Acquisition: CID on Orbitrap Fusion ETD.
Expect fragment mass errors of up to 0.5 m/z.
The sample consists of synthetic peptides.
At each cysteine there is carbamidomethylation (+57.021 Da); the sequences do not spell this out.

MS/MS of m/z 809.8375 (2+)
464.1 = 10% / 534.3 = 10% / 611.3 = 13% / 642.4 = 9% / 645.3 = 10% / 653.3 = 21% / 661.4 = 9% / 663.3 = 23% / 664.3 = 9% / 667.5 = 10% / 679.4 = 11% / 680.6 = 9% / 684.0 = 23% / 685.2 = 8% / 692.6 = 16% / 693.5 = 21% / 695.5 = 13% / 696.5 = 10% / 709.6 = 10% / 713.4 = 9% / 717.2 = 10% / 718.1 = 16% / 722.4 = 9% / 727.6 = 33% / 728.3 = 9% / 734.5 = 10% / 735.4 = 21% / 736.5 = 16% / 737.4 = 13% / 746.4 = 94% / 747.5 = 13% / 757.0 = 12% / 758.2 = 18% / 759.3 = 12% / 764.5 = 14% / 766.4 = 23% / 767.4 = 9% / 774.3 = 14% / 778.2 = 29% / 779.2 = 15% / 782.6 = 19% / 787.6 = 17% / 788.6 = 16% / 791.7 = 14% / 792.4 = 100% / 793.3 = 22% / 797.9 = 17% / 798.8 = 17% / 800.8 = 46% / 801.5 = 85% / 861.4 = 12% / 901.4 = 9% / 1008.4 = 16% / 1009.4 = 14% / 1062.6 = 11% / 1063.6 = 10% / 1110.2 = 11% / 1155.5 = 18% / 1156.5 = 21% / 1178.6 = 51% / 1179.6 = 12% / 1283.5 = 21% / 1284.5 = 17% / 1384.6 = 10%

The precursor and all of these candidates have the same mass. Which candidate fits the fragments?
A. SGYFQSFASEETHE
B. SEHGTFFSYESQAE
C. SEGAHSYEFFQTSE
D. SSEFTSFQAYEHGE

Answer: C
Matched b and y ions per candidate: 3 for A, 2 for B, 12 for C and 4 for D.

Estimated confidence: 99%
Matched peaks: 611.3 -> y5, 758.2 -> y6, 766.4 -> y13^2+, 861.4 -> b8, 1008.4 -> b9, 1155.5 -> b10, 1283.5 -> b11, 1384.6 -> b12, 464.1 -> y4 or b5-18, 800.8 -> p-18^2+, 1284.5 -> b11 iso1